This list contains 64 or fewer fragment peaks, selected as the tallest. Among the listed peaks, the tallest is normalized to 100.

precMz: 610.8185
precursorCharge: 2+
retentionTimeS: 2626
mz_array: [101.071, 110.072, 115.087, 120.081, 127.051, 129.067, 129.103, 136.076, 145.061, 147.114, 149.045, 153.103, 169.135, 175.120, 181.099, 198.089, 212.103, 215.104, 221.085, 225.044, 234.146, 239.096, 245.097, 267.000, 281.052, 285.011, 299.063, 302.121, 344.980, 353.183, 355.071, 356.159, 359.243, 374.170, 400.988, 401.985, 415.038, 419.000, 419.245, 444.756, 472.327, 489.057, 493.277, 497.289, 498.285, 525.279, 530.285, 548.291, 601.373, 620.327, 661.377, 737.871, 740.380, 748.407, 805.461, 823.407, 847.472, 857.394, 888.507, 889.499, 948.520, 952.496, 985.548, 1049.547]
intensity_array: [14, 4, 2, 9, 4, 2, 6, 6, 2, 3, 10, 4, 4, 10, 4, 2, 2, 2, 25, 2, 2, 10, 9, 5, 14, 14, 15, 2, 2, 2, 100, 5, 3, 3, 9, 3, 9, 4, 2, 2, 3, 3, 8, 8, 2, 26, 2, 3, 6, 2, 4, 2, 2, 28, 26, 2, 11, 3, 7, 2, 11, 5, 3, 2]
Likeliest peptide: GSQTVSLEIMR (very likely, 90%)
Monoisotopic mass: 1219.6231 Da
Bond coverage: 8 of 10
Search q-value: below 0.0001
Organism: Saccharomyces cerevisiae
Measured neutral mass: 1219.622 Da
Fragment ions: 175.120 is y1; 419.245 is y3; 548.291 is y4; 661.377 is y5; 748.407 is y6; 847.472 is y7; 948.520 is y8; 145.061 is b2; 374.170 is b4; 530.285 is y4-H2O; 127.051 is b2-H2O; 356.159 is b4-H2O; 101.071 is immonium Q

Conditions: Biological source: Saccharomyces cerevisiae. Sample conditions: material: mitochondria; genotype: wild type; method: Orbitrap Exploris 480, DDA positive mode. Proteins were subjected to digestion with trypsin. Fragmented using HCD.